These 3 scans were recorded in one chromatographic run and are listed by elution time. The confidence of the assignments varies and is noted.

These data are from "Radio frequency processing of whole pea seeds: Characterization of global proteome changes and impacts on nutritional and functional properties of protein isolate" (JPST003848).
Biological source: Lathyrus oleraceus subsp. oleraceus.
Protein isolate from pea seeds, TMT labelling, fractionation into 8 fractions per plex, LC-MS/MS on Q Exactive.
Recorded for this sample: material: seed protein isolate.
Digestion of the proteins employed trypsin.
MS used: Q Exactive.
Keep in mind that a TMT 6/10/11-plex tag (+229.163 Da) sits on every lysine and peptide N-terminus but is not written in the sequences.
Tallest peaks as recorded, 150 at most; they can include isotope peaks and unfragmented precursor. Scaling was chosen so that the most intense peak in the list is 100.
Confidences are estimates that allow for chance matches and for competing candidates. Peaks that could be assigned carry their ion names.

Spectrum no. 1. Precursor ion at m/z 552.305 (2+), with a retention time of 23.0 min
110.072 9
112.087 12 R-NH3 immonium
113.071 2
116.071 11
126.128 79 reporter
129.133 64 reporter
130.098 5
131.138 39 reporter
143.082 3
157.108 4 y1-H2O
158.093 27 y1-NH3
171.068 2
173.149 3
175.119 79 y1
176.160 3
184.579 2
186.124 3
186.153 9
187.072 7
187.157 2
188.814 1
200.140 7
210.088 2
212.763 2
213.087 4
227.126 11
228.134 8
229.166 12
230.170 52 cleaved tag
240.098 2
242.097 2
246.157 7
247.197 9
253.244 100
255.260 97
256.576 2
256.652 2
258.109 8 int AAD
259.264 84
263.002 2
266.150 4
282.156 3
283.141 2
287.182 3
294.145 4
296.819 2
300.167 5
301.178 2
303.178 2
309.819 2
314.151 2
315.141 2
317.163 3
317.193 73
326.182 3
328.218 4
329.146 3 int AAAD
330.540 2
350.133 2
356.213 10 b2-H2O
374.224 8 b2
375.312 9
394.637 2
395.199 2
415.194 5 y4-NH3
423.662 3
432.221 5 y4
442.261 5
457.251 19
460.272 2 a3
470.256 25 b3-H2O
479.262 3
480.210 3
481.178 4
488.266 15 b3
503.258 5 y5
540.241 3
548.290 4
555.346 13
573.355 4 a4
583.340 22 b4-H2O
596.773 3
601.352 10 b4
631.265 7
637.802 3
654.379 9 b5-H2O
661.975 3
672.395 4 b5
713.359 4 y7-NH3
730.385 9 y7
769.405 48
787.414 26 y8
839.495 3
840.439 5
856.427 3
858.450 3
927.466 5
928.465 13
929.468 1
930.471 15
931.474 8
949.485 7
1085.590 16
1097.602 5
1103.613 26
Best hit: SGNLAAADR (confidence 0.80)

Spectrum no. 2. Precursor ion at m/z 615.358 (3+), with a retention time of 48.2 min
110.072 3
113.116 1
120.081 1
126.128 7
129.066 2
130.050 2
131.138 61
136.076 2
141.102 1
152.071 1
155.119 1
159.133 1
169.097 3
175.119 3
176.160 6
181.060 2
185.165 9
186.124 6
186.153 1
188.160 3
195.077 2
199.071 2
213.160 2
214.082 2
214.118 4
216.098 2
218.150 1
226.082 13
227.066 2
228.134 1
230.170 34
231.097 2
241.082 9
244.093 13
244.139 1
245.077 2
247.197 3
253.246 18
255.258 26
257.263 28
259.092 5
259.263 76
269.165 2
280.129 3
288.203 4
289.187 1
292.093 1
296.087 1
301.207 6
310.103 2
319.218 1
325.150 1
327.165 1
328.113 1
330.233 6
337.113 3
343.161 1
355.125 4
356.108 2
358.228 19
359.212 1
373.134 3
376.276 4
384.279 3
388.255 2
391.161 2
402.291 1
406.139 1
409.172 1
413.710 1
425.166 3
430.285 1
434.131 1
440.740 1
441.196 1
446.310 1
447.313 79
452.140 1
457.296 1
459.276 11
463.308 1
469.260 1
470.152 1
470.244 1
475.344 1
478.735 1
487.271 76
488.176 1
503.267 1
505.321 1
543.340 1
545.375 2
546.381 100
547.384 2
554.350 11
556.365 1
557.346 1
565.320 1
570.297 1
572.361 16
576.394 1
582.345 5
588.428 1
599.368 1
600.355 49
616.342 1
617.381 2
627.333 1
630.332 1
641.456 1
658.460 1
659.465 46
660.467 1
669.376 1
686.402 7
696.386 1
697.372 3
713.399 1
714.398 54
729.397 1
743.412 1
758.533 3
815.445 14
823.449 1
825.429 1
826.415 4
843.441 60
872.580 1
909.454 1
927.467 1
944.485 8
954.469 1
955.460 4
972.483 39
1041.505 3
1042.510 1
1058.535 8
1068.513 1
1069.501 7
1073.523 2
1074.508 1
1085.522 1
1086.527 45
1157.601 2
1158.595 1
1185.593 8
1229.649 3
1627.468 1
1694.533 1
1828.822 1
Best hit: no peptide assigned

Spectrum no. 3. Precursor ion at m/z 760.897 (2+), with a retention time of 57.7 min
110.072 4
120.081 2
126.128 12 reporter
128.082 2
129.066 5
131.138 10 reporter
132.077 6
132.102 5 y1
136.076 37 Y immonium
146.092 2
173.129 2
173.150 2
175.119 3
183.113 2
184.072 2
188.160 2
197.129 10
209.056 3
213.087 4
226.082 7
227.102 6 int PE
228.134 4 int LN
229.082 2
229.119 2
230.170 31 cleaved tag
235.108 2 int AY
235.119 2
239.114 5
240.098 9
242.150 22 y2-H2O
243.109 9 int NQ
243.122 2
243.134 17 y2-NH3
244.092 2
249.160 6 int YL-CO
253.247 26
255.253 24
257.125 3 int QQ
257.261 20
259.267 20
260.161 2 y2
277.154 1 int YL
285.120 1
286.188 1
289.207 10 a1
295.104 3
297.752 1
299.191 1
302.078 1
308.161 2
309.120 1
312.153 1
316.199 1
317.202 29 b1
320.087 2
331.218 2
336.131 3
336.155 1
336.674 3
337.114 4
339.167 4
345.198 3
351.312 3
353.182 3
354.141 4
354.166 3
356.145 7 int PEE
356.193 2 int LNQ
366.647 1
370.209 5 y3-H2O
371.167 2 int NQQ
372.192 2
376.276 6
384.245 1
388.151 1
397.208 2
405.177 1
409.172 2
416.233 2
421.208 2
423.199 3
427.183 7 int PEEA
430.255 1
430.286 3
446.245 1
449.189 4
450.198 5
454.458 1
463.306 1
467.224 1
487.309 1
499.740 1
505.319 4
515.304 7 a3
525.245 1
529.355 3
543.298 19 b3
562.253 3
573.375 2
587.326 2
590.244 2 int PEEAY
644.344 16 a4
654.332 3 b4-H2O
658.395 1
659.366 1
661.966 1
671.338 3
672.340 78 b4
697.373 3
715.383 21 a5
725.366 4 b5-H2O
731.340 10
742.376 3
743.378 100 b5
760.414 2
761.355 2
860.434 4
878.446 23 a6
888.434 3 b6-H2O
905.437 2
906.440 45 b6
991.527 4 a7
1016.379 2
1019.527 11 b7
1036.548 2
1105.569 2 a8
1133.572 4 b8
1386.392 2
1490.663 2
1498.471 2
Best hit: SPEEAYLNQQL (confidence 0.98)